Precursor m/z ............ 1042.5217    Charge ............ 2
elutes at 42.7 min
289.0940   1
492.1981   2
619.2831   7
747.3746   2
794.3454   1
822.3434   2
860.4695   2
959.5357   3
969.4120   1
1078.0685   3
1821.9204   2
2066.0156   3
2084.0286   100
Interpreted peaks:
* 619.2831 = y5+
* 747.3746 = y6+
* 794.3454 = a8+
* 822.3434 = b8+
* 860.4695 = y7+
* 959.5357 = y8+
* 969.4120 = b9+
* 1821.9204 = y17+
* 2084.0286 = prec+
Best hit: DFTGAC(cam)GLFGVVLKPC(cam)SQK 0.90
Modifications: carbamidomethylation on C6 and carbamidomethylation on C16
Theoretical neutral mass: 2083.0231 Da
Mass error: +2.8 ppm
Cleavages seen: 7 of 18
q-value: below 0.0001
Source protein: Cystathionine beta-lyase (CCNA_01491, A0A0H3C825)
Residues: 294-312
Taxon: Caulobacter vibrioides
Residues the ladder does not order: D1-F2, T3-L8, G10-V11, P15-K19

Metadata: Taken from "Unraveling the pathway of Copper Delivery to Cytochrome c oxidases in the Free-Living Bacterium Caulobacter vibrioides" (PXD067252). Origin (species): Caulobacter vibrioides NA1000. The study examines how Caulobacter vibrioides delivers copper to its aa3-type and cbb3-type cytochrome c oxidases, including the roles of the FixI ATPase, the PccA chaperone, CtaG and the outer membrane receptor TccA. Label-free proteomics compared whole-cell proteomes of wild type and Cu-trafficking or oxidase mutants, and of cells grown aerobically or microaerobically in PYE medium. The sample: strain: NA1000; material: whole cells. The digest was prepared with trypsin. MS/MS acquired on timsTOF Pro.